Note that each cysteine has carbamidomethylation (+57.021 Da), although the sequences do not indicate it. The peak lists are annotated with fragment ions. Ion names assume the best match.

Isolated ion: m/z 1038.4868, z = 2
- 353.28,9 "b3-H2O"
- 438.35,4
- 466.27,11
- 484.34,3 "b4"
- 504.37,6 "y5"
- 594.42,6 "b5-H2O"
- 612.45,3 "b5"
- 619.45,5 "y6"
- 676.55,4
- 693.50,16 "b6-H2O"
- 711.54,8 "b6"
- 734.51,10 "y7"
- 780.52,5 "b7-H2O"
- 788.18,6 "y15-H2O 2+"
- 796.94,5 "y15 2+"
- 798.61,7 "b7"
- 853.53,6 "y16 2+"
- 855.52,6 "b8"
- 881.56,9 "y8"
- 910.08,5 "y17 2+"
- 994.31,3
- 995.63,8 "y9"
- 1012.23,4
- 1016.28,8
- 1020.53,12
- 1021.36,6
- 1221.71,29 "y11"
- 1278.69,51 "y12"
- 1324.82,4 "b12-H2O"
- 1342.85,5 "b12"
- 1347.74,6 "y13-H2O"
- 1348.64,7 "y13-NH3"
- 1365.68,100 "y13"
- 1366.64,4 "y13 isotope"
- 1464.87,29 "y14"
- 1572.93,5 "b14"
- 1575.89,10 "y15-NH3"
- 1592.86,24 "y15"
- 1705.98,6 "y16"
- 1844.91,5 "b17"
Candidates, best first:
- EQLIQVSGPENFDDSNAGR - 99%
Modifications: none; Chemical formula: C86H134N26O34; Theoretical neutral mass: 2074.9556 Da; Precursor error: +1.7 ppm; Matched intensity: 89%; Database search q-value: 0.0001; From protein: Glycolate oxidase subunit GlcD (glcD, P94535); Position in protein: 8-26; Measured neutral mass: 2074.959 Da; Residues the ladder does not order: E1-Q2, P9-E10, S15-A17, G18-R19

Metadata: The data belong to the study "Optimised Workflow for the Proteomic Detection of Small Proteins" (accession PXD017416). The material is from Bacillus subtilis subsp. subtilis str. 168. Sample details: strain: 168 trp+; material: cells; extract: trypsin digest; method: LTQ Orbitrap Elite, CID. Digestion enzyme: trypsin. Fragmented using CID. Fragment m/z values are accurate only to about 0.5.